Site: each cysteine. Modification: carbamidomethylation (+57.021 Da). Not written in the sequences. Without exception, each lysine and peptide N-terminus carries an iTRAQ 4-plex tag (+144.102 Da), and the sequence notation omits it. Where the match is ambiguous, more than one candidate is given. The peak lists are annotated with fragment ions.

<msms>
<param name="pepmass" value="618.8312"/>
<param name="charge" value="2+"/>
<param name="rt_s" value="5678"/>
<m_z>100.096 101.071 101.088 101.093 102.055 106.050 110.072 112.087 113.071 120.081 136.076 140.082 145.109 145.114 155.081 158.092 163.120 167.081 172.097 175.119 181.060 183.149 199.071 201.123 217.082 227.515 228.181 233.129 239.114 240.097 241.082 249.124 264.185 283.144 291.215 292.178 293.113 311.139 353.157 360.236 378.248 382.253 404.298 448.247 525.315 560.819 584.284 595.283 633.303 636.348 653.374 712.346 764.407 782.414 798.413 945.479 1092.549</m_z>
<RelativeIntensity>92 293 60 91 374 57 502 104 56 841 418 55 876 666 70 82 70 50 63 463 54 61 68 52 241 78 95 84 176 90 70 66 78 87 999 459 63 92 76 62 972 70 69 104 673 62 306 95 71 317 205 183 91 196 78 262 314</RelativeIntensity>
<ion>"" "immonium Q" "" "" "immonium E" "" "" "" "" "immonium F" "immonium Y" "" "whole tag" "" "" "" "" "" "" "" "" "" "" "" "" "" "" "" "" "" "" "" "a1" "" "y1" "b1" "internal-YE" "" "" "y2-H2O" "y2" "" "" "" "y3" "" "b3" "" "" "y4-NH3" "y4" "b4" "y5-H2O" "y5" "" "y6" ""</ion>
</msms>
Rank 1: FYEQFSK [99%]
Modifications: only the fixed ones | Formula: C54[13C]6H85N11[15N]2O15 | Calculated mass: 1235.6430 Da | Error: +3.9 ppm | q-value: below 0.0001 | Source protein: Heat shock protein HSP 90-alpha (Hsp90aa1, P07901) | Location: 438-444 | Organism: Mus musculus | Order not fixed by the main ion series: none

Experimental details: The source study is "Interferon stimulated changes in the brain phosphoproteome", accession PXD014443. Sample source (organism): Mus musculus. Digestion of the proteins employed trypsin. What were the spectra measured on? Q Exactive.